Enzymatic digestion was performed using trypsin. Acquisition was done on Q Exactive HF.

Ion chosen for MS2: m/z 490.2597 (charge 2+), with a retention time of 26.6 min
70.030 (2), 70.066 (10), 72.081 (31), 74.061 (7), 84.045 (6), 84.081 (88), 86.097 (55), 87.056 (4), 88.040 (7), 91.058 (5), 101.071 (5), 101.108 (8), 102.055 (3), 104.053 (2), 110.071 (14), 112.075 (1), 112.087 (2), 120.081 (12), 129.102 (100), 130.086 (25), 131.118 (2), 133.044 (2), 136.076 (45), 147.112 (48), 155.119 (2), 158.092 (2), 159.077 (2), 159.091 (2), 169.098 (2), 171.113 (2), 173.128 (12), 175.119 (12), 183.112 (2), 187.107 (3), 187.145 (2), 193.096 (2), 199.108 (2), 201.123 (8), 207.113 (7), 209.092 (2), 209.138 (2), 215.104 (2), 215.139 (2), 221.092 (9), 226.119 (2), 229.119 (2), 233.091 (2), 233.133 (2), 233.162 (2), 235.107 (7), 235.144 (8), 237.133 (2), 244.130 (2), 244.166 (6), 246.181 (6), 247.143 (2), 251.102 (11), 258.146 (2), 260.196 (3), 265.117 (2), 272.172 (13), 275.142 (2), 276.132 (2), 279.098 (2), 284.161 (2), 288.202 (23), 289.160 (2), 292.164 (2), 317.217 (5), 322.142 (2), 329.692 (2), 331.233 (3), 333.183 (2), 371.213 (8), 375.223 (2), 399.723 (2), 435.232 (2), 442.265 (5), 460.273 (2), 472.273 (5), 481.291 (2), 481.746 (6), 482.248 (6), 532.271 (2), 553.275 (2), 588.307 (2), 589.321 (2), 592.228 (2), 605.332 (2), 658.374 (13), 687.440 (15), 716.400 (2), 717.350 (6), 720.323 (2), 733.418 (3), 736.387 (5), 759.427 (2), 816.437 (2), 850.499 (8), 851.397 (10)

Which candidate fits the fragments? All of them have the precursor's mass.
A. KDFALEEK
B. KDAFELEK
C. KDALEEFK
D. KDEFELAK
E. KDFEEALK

E

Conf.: very strong, 99%
Interpreted peaks: 147.11: y1, 260.20: y2, 331.23: y3, 460.27: y4, 589.32: y5, 736.39: y6, 244.13: b2, 720.32: b6, 129.10: y1-H2O, 130.09: y1-NH3, 442.27: y4-H2O, 226.12: b2-H2O, 101.11: a1, 481.75: precursor-NH3²⁺, 84.05: immonium E-H2O, 84.08: immonium K-NH3, 86.10: immonium L/I, 88.04: immonium D, 102.06: immonium E, 120.08: immonium F, 482.25: precursor-NH3²⁺ M+1
Likely interfering peptide: KYSALVAVK [z=2] - 246.18: y2, 292.16: b2, 317.22: y3, 687.44: y7, 733.42: b7, 850.50: y8